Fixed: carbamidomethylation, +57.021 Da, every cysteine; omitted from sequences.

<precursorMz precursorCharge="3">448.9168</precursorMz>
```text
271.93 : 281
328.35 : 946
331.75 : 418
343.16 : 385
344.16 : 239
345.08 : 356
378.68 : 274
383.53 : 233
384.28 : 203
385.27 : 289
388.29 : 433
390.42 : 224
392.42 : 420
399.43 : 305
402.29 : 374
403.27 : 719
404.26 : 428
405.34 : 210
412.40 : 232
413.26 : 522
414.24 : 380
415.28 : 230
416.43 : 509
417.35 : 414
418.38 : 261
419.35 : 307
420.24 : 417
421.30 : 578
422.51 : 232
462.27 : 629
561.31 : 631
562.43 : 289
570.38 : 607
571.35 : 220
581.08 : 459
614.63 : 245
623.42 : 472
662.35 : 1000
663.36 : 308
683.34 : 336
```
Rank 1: VGKEGVITVEEGK
Confidence: confident, 99%
Could also be: none close
Mods: none
Calculated monoisotopic mass: 1343.7296 Da
Mass error: -0.8 ppm
Bond coverage: 5 of 12
Order taken from the database: G2-V6, E10-K13
Labelled peaks: 462.27: y4, 561.31: y5, 662.35: y6, 331.75: y6^2, 388.29: y7^2, 623.42: y12^2, 570.38: b6, 683.34: b7, 562.43: y5+i, 663.36: y6+i

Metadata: The enzyme used for digestion was trypsin. What were the spectra measured on? LTQ Orbitrap XL ETD. Low-resolution MS/MS; allow 0.5 m/z on fragment masses.